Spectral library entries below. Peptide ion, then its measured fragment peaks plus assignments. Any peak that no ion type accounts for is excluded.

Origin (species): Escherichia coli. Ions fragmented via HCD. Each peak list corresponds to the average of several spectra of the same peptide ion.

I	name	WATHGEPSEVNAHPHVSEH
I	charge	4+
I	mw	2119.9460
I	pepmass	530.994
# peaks
156.08 ... 999 "y1"
159.08 ... 264 "int. GE-CO"
159.09 ... 746 "W immonium"
167.08 ... 92 "int. PS-H2O"
185.09 ... 97 "int. PS"
187.07 ... 305 "int. GE"
209.10 ... 89 "int. AH"
214.12 ... 74 "int. VN"
217.08 ... 70 "int. SE"
239.11 ... 103 "int. TH"
267.11 ... 99 "y2-H2O"
323.14 ... 73 "int. NAH"
324.13 ... 124 "int. HGE"
353.17 ... 182 "y6++"
372.15 ... 309 "y3"
471.22 ... 173 "y4"
514.24 ... 139 "y9++"
550.26 ... 129 "int. PHVSE"
563.77 ... 182 "y10++"
608.28 ... 143 "y5"
671.81 ... 149 "y12++"
682.29 ... 237 "b6"
705.33 ... 911 "y6"
720.34 ... 152 "y13++"
Reliability: near certain, 99%

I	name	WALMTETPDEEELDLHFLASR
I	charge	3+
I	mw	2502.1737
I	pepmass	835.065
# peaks
175.12 ... 689 "y1"
230.13 ... 353 "a2"
258.13 ... 999 "b2"
333.19 ... 193 "y3"
371.21 ... 433 "b3"
413.24 ... 142 "y7-H2O++"
446.28 ... 212 "y4"
593.35 ... 323 "y5"
730.40 ... 373 "y6"
843.49 ... 317 "y7"
886.43 ... 381 "y15++"
958.52 ... 325 "y8"
1001.48 ... 210 "y17++"
1071.60 ... 229 "y9"
1200.65 ... 307 "y10"
1670.81 ... 504 "y14"
Reliability: near certain, 99%

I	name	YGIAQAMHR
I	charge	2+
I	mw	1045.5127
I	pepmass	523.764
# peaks
136.08 ... 999 "Y immonium"
158.09 ... 92 "y1-NH3"
175.12 ... 675 "y1"
221.09 ... 306 "b2"
271.14 ... 64 "int. AQA"
295.15 ... 111 "y2-NH3"
312.18 ... 93 "y2"
313.15 ... 66 "y5-NH3++"
334.18 ... 121 "b3"
357.18 ... 91 "y6++"
443.22 ... 170 "y3"
514.26 ... 392 "y4"
625.29 ... 98 "y5-NH3"
642.31 ... 350 "y5"
696.33 ... 104 "y6-NH3"
713.35 ... 814 "y6"
826.44 ... 116 "y7"
883.46 ... 223 "y8"
Reliability: near certain, 99%

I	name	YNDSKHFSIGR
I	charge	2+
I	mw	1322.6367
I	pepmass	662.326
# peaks
110.07 ... 397 "H immonium"
120.08 ... 335 "F immonium"
136.08 ... 992 "Y immonium"
175.12 ... 491 "y1"
232.14 ... 204 "y2"
278.11 ... 270 "b2"
393.14 ... 167 "b3"
432.26 ... 285 "y4"
466.26 ... 291 "y8++"
523.77 ... 311 "y9++"
579.33 ... 496 "y5"
580.79 ... 280 "y10++"
653.32 ... 428 "parent-H2O++"
653.82 ... 570 "parent-NH3++"
716.38 ... 999 "y6"
717.38 ... 207 "y6 isotope"
727.32 ... 162 "b6-H2O"
844.48 ... 170 "y7"
1046.53 ... 194 "y9"
Reliability: near certain, 99%